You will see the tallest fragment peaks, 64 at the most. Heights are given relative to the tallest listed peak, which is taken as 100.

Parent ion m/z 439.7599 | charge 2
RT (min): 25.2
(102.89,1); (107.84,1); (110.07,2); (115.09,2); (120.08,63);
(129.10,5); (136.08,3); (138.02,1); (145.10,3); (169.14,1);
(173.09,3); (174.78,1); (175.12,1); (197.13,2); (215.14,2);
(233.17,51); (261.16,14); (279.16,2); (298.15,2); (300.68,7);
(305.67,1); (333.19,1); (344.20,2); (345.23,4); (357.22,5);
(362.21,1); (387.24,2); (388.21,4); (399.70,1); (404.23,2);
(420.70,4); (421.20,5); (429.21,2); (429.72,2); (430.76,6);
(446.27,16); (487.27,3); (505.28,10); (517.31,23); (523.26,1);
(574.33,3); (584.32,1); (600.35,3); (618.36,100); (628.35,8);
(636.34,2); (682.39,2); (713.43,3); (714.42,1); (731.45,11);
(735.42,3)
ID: FLTATGRL (prob. 99%)
PTMs: none
Chemical formula: C40H67N11O11
Theoretical neutral mass: 877.5022 Da
Explained intensity: 80%
Backbone bonds with an ion: 5 of 7
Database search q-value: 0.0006
Fragment matches: 345.23 (y3), 446.27 (y4), 517.31 (y5), 618.36 (y6), 731.45 (y7), 261.16 (b2), 362.21 (b3), 600.35 (y6-H2O), 300.68 (y6-H2O++), 713.43 (y7-H2O), 714.42 (y7-NH3), 357.22 (y7-H2O++), 344.20 (b3-H2O), 233.17 (a2), 430.76 (precursor-H2O++), 145.10 (internal TA-CO), 173.09 (internal TA), 197.13 (internal LT-H2O), 215.14 (internal LT), 120.08 (imm(F))

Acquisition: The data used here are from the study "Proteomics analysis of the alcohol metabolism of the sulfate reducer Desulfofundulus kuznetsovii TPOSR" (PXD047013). Organism(s): Desulfofundulus sp. TPOSR. Conditions of this sample: strain: TPOSR (DSM 110707); genome: GCF_011393055.1; material: cells; treatment: lactate (20 mM) as electron donor; time: mid-exponential phase. The sample was digested using trypsin. These are HCD spectra acquired on Orbitrap Exploris 480.